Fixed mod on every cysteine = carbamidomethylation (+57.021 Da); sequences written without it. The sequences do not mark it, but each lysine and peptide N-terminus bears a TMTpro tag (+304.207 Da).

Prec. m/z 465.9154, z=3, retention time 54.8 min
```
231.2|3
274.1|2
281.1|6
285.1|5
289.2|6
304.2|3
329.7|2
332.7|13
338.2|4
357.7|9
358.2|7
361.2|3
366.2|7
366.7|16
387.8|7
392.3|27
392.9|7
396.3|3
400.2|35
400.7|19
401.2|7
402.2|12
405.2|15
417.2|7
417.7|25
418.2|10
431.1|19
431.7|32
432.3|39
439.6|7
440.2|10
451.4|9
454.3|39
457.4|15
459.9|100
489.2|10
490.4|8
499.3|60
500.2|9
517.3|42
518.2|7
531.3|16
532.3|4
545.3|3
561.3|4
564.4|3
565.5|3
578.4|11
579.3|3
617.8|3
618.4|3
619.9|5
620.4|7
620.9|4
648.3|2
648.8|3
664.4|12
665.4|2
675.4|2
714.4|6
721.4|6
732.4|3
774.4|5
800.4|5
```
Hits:
  ANANGFDLNR (prob. 0.99)
Modified residues: only the fixed ones; Monoisotopic mass: 1394.7227 Da; Intensity explained: 44%; Cleavages seen: 6 of 9; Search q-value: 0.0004; Order not fixed by the main ion series: A1-A3, N9-R10
Assignments: y2 = 289.2, y3 = 402.2, y4 = 517.3, y5 = 664.4, y5(2+) = 332.7, y6 = 721.4, y6(2+) = 361.2, y7(2+) = 418.2, b3 = 561.3, b4 = 675.4, b5 = 732.4, b5(2+) = 366.7, b6(2+) = 440.2, y4-H2O = 499.3, b5-H2O(2+) = 357.7, b6-H2O(2+) = 431.1, precursor-H2O(3+) = 459.9, y4-H2O M+1 = 500.2, y4 M+1 = 518.2, y5 M+1 = 665.4

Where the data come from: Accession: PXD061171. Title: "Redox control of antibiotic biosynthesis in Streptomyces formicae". The origin of the sample is Streptomyces formicae. Experimental condition: material: whole-cell biomass; medium: SFM agar; time: 5 days growth. Enzyme used for proteolysis: trypsin. Instrument: Orbitrap Eclipse (fragmentation by CID). Fragments were measured at unit resolution, so match them within 0.5 m/z.